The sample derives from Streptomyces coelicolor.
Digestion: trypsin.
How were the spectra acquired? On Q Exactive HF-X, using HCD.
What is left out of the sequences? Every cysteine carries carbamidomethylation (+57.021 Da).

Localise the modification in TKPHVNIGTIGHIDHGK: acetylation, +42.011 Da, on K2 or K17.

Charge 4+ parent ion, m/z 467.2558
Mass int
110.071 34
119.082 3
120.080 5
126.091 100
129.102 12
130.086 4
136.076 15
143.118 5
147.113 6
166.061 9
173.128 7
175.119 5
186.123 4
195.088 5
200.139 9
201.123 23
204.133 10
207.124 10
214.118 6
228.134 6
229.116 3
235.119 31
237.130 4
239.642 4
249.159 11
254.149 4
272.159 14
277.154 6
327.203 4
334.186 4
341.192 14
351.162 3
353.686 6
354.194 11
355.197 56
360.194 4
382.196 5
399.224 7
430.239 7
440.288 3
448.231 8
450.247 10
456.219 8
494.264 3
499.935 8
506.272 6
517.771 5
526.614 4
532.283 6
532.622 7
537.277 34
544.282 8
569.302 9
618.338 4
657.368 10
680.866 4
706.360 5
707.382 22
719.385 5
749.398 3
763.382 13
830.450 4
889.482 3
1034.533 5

K2 is the site: TK(ac)PHVNIGTIGHIDHGK. K2 fits b2 at 272.159, y3 at 341.192 and y7 at 763.382; the alternative, K17, fails to.

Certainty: high
Fragment matches:
* 126.091 = immonium K(ac)-NH3
* 110.071 = immonium H
* 272.159 = b2
* 341.192 = y3
* 763.382 = y7
* 129.102 = y1-H2O
* 204.133 = y2
* 569.302 = y5
* 456.219 = y4
* 448.231 = int PHVN
* 499.935 = y14+++
* 532.622 = y15+++ isotope
* 506.272 = b4
* 353.686 = y6++
* 532.283 = y15+++
* 147.113 = y1
* 1034.533 = y10
* 143.118 = immonium K(ac)
* 382.196 = y7++
* 719.385 = b6
* 517.771 = y10++
* 706.360 = y6
* 130.086 = y1-NH3
* 680.866 = y13++
* 327.203 = int VNI
* 186.123 = y2-H2O
* 254.149 = b2-H2O
* 360.194 = b6++
* 334.186 = int PHV
* 618.338 = int PHVNIG
* 749.398 = y14++
* 889.482 = b8